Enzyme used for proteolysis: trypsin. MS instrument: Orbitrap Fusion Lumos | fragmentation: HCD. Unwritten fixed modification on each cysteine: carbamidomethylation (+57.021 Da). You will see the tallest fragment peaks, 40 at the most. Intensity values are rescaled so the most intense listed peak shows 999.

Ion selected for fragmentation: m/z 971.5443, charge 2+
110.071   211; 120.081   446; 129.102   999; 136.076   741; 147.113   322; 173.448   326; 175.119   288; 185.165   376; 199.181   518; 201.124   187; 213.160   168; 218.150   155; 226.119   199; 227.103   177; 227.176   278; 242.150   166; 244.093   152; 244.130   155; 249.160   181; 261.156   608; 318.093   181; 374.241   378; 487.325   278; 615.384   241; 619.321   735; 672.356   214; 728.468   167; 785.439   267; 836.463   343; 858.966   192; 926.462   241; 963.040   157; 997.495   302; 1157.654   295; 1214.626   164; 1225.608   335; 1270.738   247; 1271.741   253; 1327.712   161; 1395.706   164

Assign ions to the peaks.
y1 at 147.113; y2 at 261.156; y3 at 374.241; y4 at 487.325; y5 at 615.384; y6 at 728.468; y10 at 1157.654; y11 at 1270.738; b2 at 227.176; b6 at 672.356; b7 at 785.439; b11 at 1214.626; b12 at 1327.712; y1-H2O at 129.102; y2-NH3 at 244.130; a2 at 199.181; precursor-NH3²⁺ at 963.040; internal DDS at 318.093; y11 M+1 at 1271.741

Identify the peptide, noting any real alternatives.
IIDDSKLNTDVIQLLNK (99%)